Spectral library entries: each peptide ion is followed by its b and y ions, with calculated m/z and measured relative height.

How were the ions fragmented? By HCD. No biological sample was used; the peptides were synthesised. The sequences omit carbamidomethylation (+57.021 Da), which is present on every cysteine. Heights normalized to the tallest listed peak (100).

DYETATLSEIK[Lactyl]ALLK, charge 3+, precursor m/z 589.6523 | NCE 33
147.113 38 y1
187.144 12 y3++
260.197 38 y2
279.098 45 b2
322.721 5 y5++
373.281 26 y3
379.263 17 y6++
408.140 23 b3
444.318 59 y4
487.300 3 y8++
509.188 16 b4
580.225 9 b5
644.434 100 y5
681.273 15 b6
757.518 79 y6
794.357 2 b7
881.389 2 b8
886.561 43 y7
973.593 83 y8
1086.677 15 y9
1123.515 2 b10
1187.725 9 y10
1258.762 3 y11

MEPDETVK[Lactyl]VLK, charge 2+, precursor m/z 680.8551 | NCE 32
147.113 18 y1
260.197 10 y2
261.090 32 b2
358.143 1 b3
359.265 7 y3
502.287 1 y8++
550.814 100 y9++
551.260 1 b9++
559.381 16 y4
658.450 6 y5
759.497 9 y6
802.329 1 b7
888.540 20 y7
1002.445 1 b8
1003.567 26 y8
1100.620 47 y9
1229.662 1 y10

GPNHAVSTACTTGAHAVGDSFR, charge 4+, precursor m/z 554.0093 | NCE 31
155.081 29 b2
175.119 100 y1
239.114 5 b5++
269.124 5 b3
332.164 2 b7++
406.183 27 b4
409.219 28 y3
444.720 40 y8++
477.220 8 b5
480.238 28 y9++
508.749 33 y10++
559.273 72 y11++
576.289 26 b6
581.268 50 y5
603.285 1 y18+++
609.797 40 y12++
663.321 37 b7
680.336 60 y6
689.812 86 y13++
719.336 5 y21+++
725.331 26 y14++
751.373 70 y7
764.369 19 b8
775.854 3 y15++
819.370 3 y16++
835.406 23 b9
888.432 40 y8
904.423 34 y18++
946.421 4 b20++
959.469 2 y9
1016.491 1 y10
1117.538 8 y11
1218.586 10 y12

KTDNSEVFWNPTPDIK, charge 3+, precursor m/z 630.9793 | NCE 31
147.113 34 y1
230.114 4 b4++
260.197 56 y2
335.692 22 y6++
345.177 8 b3
375.224 15 y3
387.685 3 b7++
392.714 1 y7++
459.220 3 b4
472.277 54 y4
546.252 9 b5
554.259 13 b9++
573.324 20 y5
611.280 9 b10++
670.377 100 y6
675.294 21 b6
774.363 58 b7
784.420 32 y7
816.370 4 b14++
831.394 2 y14++
872.912 4 b15++
921.431 62 b8
970.499 14 y8
1107.510 9 b9
1117.568 8 y9
1216.636 1 y10
1221.553 2 b10

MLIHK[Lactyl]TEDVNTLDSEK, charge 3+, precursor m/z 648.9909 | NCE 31
147.113 74 y1
245.132 50 b2
276.155 14 y2
296.153 3 y5++
358.216 5 b3
363.187 64 y3
398.723 8 b6++
403.698 2 y7++
463.244 14 b7++
478.214 52 y4
495.275 21 b4
520.758 36 b8++
570.292 12 b9++
591.298 58 y5
627.313 20 b10++
677.837 4 b11++
692.346 49 y6
695.391 21 b5
794.378 6 y13++
806.389 100 y7
835.409 2 b14++
850.921 12 y14++
899.930 2 b15++
905.457 12 y8
907.463 19 y15++
925.481 14 b7
1020.484 16 y9
1040.508 80 b8
1139.577 14 b9
1250.575 1 y11
1253.620 1 b10
1354.667 1 b11
1450.691 2 y12
1669.810 1 b14

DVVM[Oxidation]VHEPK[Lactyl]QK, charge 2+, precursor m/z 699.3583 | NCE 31
147.113 53 y1
215.103 82 b2
275.171 13 y2
314.171 41 b3
419.725 19 y6++
461.206 47 b4
462.218 6 b8++
469.259 11 y7++
475.287 4 y3
542.776 25 y8++
560.275 13 b5
572.340 100 y4
592.311 38 y9++
626.306 3 b10++
641.845 24 y10++
697.334 23 b6
701.383 41 y5
838.442 67 y6
937.510 20 y7
1084.546 9 y8
1123.545 2 b9
1183.614 1 y9
1251.604 2 b10

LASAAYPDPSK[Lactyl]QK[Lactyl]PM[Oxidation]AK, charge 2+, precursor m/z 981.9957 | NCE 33
147.113 14 y1
185.128 25 b2
218.150 6 y2
272.160 15 b3
343.198 31 b4
365.185 17 y3
414.235 34 b5
462.238 100 y4
577.298 8 b6
587.810 45 y9++
645.324 7 y10++
662.354 37 y5
693.850 18 y11++
775.382 13 y12++
790.413 14 y6
925.454 52 y16++
990.529 12 y7
1174.614 87 y9
1289.641 8 y10
1386.693 96 y11
1549.757 13 y12

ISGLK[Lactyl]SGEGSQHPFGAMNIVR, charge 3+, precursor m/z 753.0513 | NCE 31
175.119 71 y1
201.123 70 b2
258.145 35 b3
274.187 5 y2
286.176 25 b5++
352.200 2 y6++
371.229 19 b4
387.271 1 y3
501.314 5 y4
502.771 11 y9++
571.300 16 y10++
627.310 7 b12++
632.355 5 y5
658.377 3 b6
678.846 3 y12++
703.392 16 y6
707.356 17 y13++
715.398 1 b7
749.370 1 b14++
760.413 15 y7
771.878 5 y14++
800.388 34 y15++
813.400 7 b16++
843.904 100 y16++
901.463 1 b9
907.482 10 y8
935.941 6 b18++
943.963 50 y17++
988.495 1 b10
1000.505 1 y18++
1004.535 77 y9
1029.015 14 y19++
1072.531 16 y20++
1116.553 1 b11
1141.594 7 y10
1253.612 2 b12
1269.652 1 y11
1356.684 1 y12
1413.706 2 y13
1686.802 1 y16

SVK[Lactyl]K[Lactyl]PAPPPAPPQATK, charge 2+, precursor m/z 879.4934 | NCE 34
147.113 3 y1
187.108 3 b2
387.224 48 b3
447.256 2 y4
453.756 6 y9++
502.282 6 y10++
544.309 3 y5
587.340 7 b4
641.362 56 y6
686.385 2 y13++
712.399 2 y7
755.430 4 b6
809.452 15 y8
906.504 25 y9
1003.557 100 y10
1074.594 7 y11
1171.647 55 y12
1371.763 4 y13

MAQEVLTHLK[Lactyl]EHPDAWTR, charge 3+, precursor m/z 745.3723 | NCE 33
175.119 23 y1
203.085 20 b2
276.167 5 y2
331.143 23 b3
373.185 9 y6++
441.714 5 y7++
460.186 21 b4
462.246 6 y3
533.283 43 y4
559.254 5 b5
606.294 8 y9++
648.310 9 y5
662.836 20 y10++
672.339 36 b6
731.365 49 y11++
745.363 100 y6
745.377 100 b12++
773.386 4 b7
781.889 52 y12++
838.431 47 y13++
882.422 36 y7
887.965 39 y14++
952.487 32 y15++
1011.464 31 y8
1016.516 14 y16++
1023.529 3 b9
1052.035 12 y17++
1211.580 41 y9
1324.664 28 y10
1352.688 5 b11
1461.723 10 y11
1562.771 4 y12
1675.855 2 y13